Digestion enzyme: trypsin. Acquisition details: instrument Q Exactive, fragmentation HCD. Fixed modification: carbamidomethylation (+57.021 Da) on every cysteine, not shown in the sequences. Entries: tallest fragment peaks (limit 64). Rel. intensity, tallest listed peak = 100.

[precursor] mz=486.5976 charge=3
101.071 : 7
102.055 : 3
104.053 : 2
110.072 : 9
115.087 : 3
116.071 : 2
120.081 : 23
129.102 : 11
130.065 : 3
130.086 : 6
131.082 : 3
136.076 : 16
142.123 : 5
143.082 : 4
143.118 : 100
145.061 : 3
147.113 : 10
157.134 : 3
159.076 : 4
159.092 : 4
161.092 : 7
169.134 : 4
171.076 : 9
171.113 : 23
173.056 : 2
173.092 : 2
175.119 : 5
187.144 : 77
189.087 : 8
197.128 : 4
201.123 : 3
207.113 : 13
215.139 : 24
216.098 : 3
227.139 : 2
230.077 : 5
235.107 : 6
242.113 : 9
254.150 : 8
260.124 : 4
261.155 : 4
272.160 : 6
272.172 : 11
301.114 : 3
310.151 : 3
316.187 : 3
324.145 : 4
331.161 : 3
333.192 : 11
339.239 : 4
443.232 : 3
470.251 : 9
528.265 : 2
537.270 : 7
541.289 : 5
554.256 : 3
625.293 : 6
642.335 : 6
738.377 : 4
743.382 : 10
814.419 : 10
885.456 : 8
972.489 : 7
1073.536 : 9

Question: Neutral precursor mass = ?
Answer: First m/z − 1.00728, then × 3: 1456.771 Da.

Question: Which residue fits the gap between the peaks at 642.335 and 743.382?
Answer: The separation is 101.047, consistent with threonine (T) at residue mass 101.048.

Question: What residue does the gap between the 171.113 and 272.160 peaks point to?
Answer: Spacing 101.047 -> threonine (T), residue mass 101.048.

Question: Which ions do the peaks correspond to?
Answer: 147.113 y1 +K, 333.192 y2 +W, 470.251 y3 +H, 541.289 y4 +A, 642.335 y5 +T, 743.382 y6 +T, 814.419 y7 +A, 885.456 y8 +A, 443.232 y8++, 972.489 y9 +S, 1073.536 y10 +T, 537.270 y10++, 171.113 b2 +GI, 272.160 b3 +T, 129.102 y1-H2O, 130.086 y1-NH3, 528.265 y10-H2O++, 254.150 b3-H2O, 143.118 a2, 115.087 internal-AA-CO, 131.082 internal-SA-CO, 143.082 internal-AA, 159.076 internal-SA, 161.092 internal-TS-CO, 171.076 internal-TS-H2O, 173.092 internal-AT, 187.144 internal-IT-CO, 189.087 internal-TS, 197.128 internal-IT-H2O, 215.139 internal-IT, 242.113 internal-TSA-H2O, 260.124 internal-TSA, 310.151 internal-TAH, 316.187 internal-TIT, 324.145 internal-HW, 331.161 internal-TSAA, 110.072 imm. H, 159.092 imm. W

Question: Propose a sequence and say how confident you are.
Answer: GITITSAATTAHWK - very strong

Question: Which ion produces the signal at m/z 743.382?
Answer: m/z 743.382 is labelled y6, which refers to the last 6 residues (TTAHWK), charge 1+.

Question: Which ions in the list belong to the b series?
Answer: b2 and b3.

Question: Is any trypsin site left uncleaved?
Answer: None.